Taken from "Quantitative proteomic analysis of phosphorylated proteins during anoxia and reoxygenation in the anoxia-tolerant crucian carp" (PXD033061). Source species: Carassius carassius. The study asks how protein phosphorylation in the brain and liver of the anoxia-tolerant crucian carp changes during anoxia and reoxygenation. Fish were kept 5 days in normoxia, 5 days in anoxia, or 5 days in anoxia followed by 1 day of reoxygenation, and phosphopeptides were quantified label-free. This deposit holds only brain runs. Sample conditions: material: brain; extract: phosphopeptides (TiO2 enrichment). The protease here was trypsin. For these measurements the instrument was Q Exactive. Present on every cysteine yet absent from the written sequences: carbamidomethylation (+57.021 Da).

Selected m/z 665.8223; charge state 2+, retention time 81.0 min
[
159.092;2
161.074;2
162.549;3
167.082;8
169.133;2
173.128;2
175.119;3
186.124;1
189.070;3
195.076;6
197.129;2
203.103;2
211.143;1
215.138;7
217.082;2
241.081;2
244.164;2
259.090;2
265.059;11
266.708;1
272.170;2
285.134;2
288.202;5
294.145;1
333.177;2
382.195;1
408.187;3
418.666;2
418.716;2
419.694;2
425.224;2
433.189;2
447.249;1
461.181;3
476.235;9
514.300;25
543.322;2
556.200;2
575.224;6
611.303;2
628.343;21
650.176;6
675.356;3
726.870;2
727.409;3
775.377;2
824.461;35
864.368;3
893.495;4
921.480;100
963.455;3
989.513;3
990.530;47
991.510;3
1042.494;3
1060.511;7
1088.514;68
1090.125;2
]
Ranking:
* ELPS(ph)PVNPELR, firm
Calculated mass: 1329.6330 Da
Precursor error: -2.2 ppm
Explained intensity: 54%
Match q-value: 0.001
Measured neutral mass: 1329.630 Da
Fragment ions:
y9: 1088.514
y9-H3PO4: 990.530
y7: 824.461
y4: 514.300
y5: 628.343
int. PS(ph): 265.059
a2: 215.138
int. PS(ph)PVN: 575.224
y2: 288.202
y8-H3PO4: 893.495
y6: 727.409
int. PS(ph)PV: 461.181
y1: 175.119
int. PV: 197.129
int. PV-CO: 169.133
y8-H3PO4++: 447.249
int. LP: 211.143